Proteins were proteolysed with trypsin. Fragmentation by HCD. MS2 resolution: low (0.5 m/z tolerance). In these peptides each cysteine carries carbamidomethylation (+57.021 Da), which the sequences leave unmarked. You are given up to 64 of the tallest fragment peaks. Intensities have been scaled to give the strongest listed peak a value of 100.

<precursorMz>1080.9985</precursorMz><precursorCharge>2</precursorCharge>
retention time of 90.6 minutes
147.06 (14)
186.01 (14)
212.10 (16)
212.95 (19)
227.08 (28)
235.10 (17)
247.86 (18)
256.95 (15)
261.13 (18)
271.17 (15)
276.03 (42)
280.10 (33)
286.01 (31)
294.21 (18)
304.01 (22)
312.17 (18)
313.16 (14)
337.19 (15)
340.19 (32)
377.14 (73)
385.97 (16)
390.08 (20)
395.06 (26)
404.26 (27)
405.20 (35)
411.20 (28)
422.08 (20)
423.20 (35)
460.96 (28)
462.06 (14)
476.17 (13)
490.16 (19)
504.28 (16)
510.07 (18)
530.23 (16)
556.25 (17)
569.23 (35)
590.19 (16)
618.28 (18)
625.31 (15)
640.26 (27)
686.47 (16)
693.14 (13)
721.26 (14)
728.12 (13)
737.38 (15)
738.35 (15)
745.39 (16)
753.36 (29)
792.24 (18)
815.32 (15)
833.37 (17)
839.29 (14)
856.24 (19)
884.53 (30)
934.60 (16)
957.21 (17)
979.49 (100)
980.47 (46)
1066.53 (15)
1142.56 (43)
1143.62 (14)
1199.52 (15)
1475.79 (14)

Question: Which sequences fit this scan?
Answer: FSCFQWYYPELAFQFK [99%]

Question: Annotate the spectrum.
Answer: 147.06 (y1) | 235.10 (b2) | 276.03 (y2-H2O) | 294.21 (y2) | 377.14 (b3-H2O) | 395.06 (b3) | 404.26 (y3-H2O) | 422.08 (y3) | 490.16 (y8²⁺) | 569.23 (y4) | 640.26 (y5) | 753.36 (y6) | 839.29 (b6-NH3) | 856.24 (b6) | 979.49 (y8) | 980.47 (y8 M+1) | 1142.56 (y9) | 1143.62 (y9 M+1)

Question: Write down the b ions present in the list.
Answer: b2, b3 and b6.